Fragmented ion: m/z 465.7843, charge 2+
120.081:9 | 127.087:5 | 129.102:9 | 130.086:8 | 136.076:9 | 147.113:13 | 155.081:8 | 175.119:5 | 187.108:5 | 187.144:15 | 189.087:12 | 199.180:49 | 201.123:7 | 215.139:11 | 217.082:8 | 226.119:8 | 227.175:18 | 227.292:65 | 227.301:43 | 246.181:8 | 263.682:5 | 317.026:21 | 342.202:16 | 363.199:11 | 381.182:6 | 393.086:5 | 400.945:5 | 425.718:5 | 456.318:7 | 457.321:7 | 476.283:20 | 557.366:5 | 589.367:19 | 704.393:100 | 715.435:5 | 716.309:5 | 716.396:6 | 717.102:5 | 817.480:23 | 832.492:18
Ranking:
#1 ILDIITSR - 0.99
Modifications: none
Elemental formula: C41H75N11O13
Precursor error: -0.6 ppm
Bonds covered: 6 of 7
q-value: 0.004
Observed mass: 929.554 Da
Specificity: one end was not made by the enzyme
Order not fixed by the main ion series: T6-S7
Ions assigned:
- 175.119: y1
- 363.199: y3
- 476.283: y4
- 589.367: y5
- 704.393: y6
- 817.480: y7
- 227.175: b2
- 342.202: b3
- 199.180: a2
- 187.144: int. IT-CO
- 189.087: int. TS
- 215.139: int. IT

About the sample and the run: Derived from Homo sapiens. Proteins were digested with trypsin. MS/MS on Orbitrap Exploris 480, fragmentation by HCD.